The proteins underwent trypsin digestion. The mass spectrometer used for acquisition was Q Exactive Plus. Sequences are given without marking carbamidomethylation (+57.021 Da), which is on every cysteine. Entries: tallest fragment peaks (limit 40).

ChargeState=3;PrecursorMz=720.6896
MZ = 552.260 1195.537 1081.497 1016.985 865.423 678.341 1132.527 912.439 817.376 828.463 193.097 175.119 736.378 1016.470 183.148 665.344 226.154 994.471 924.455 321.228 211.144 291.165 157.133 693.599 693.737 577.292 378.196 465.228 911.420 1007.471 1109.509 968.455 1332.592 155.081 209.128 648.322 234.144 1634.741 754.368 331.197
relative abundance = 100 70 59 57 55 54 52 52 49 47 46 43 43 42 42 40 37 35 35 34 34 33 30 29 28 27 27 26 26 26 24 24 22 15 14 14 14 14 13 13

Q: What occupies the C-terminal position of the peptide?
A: It is lysine (K).

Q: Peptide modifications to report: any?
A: Nope.

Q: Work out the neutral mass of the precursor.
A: Subtract 1.00728 from the m/z and multiply the result by 3: 2159.047 Da.

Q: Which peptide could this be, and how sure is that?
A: KPLSTPGFHNSEEAISSSGSK
Match confidence: confident

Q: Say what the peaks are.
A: 155.081 (int(PG)); 183.148 (int(PL-CO)); 209.128 (b2-NH3); 211.144 (int(PL)); 226.154 (b2); 234.144 (y2); 291.165 (y3); 321.228 (b3-H2O); 378.196 (y4); 465.228 (y5); 552.260 (y6); 648.322 (b12++); 665.344 (y7); 736.378 (y8); 817.376 (y16++); 828.463 (b8); 865.423 (y9); 911.420 (y18++); 994.471 (y10); 1007.471 (b20++); 1016.470 (y20++); 1081.497 (y11); 1195.537 (y12); 1332.592 (y13)

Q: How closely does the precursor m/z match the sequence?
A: The calculated m/z comes out at 720.6904, for an error of -1.2 ppm.

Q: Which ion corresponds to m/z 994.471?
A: m/z 994.471: y10, the last 10 residues (EEAISSSGSK), charge 1+.

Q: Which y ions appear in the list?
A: y2, y3, y4, y5, y6, y7, y8, y9, y10, y11, y12, y13, y16, y18 and y20.

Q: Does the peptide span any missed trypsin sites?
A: No missed cleavages.